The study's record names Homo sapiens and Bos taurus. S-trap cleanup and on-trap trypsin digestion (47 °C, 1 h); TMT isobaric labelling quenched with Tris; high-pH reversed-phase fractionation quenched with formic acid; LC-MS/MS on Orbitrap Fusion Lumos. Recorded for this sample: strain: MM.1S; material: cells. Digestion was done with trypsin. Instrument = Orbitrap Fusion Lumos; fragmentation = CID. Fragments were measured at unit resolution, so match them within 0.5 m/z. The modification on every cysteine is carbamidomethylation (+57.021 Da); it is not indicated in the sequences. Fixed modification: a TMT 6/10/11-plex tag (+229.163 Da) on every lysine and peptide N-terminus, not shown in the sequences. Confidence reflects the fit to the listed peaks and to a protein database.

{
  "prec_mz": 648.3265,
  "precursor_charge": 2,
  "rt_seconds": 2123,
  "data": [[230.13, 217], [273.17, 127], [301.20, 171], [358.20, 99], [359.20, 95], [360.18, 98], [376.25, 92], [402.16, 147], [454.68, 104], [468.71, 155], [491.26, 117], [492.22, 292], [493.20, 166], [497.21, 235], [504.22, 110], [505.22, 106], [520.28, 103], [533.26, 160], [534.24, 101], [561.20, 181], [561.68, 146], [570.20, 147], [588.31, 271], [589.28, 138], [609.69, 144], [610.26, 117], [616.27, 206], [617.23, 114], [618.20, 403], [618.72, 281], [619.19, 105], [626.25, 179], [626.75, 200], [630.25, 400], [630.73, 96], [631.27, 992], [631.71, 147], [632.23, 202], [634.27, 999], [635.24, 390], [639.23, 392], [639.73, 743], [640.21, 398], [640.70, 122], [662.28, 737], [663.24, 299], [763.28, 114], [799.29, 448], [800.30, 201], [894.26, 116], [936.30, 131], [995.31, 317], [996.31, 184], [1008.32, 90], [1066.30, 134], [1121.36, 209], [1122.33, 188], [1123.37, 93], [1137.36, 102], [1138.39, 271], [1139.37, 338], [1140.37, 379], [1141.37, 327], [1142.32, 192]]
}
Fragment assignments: 360.18 [y3]; 497.21 [y4]; 634.27 [y5]; 763.28 [y6]; 894.26 [y7]; 995.31 [y8]; 301.20 [b1]; 402.16 [b2]; 533.26 [b3]; 662.28 [b4]; 799.29 [b5]; 936.30 [b6]; 1121.36 [b8]; 273.17 [a1]; 639.73 [p-H2O 2+]; 640.21 [p-NH3 2+]; 635.24 [y5 isotope]; 663.24 [b4 isotope]; 800.30 [b5 isotope]; 996.31 [y8 isotope]; 1122.33 [b8 isotope]
Suggested sequence: ATMEHHANR (99%)
Mods: only the fixed ones
Monoisotopic mass: 1294.6403 Da
Cleavages seen: 7 of 8
From protein: [Pyruvate dehydrogenase (acetyl-transferring)] kinase isozyme 1, mitochondrial (PDK1, Q15118)
Protein positions: 287-295
Protein's organism: Homo sapiens
Residues whose order the peaks leave open: A7-N8